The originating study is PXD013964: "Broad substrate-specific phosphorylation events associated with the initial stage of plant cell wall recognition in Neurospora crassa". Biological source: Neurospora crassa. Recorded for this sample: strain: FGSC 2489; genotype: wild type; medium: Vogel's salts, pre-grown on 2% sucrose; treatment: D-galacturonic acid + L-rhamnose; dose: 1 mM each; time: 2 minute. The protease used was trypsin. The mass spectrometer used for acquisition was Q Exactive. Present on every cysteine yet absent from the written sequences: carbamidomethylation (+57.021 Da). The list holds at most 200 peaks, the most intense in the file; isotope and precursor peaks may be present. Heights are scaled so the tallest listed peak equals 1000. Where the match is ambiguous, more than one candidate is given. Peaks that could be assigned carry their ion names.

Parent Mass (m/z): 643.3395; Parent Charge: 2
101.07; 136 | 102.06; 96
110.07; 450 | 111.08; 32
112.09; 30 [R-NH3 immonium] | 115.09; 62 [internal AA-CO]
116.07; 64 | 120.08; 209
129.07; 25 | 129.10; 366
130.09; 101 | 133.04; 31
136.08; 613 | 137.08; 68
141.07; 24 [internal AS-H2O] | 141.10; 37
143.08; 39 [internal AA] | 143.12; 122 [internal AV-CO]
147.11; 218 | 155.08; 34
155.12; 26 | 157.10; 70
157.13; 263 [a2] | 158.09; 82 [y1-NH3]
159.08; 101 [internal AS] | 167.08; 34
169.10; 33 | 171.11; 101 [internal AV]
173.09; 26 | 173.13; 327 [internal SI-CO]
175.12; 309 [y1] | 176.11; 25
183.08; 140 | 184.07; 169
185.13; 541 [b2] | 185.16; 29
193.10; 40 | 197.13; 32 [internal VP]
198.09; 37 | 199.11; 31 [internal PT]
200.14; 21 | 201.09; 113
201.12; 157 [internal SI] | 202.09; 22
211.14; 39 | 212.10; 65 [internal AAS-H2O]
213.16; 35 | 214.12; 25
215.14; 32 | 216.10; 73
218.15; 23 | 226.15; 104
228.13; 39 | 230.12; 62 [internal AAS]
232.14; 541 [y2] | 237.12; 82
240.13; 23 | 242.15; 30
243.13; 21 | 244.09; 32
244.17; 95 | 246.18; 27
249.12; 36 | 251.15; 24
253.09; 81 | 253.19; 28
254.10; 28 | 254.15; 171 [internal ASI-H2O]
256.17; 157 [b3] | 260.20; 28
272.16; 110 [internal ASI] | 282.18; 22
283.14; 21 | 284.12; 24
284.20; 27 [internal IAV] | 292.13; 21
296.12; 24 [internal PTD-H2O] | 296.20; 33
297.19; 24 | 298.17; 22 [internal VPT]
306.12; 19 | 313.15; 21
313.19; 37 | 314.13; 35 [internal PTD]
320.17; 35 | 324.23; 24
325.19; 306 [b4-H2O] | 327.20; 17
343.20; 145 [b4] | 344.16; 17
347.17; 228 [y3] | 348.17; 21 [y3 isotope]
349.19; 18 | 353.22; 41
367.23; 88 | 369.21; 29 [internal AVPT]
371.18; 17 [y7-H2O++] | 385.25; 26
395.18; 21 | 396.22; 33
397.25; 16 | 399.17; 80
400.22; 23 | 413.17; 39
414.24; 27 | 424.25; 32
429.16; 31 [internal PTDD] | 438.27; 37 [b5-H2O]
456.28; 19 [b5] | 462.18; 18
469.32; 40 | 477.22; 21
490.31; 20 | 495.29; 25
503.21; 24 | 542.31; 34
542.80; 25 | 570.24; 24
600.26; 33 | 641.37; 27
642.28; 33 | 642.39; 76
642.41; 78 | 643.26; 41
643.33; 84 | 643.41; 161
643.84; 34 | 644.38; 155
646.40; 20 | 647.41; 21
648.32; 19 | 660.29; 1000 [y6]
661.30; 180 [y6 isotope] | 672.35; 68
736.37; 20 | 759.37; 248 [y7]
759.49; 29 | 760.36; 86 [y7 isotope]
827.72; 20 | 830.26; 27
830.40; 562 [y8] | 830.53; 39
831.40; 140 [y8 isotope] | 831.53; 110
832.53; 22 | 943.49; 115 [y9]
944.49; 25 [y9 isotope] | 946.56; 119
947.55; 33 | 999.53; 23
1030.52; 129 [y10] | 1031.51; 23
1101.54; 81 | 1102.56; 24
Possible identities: {"LAASIAVPTDDGR": 0.99}
Chemical formula: C54H92N16O20 | Calculated monoisotopic mass: 1284.6674 Da | Precursor mass error: -2.3 ppm | Cleavages seen: 9 of 12 | Protein: Pre-mRNA splicing factor (NCU11251, V5IRK9) | Taxon: Neurospora crassa | Measured neutral mass: 1284.664 Da | Order not shown by the fragments: L1-A2, P8-D10